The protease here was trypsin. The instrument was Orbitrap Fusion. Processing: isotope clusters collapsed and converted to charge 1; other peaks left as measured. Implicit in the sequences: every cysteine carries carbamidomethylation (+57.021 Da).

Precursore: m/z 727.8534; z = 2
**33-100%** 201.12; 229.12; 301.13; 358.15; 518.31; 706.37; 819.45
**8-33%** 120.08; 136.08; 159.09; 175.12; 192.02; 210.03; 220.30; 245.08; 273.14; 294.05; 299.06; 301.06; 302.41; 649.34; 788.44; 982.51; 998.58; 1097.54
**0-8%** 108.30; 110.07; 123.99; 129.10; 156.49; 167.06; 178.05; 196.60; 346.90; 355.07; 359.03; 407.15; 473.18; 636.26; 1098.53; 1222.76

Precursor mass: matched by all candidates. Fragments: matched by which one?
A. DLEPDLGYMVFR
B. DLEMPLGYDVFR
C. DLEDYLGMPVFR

Result: C, DLEDYLGMPVFR.

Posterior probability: 99%
Peak assignments: 175.12 is y1+; 518.31 is y4+; 649.34 is y5+; 706.37 is y6+; 819.45 is y7+; 982.51 is y8+; 1097.54 is y9+; 229.12 is b2+; 358.15 is b3+; 473.18 is b4+; 636.26 is b5+; 201.12 is a2+; 245.08 is ED internal; 120.08 is F immonium; 136.08 is Y immonium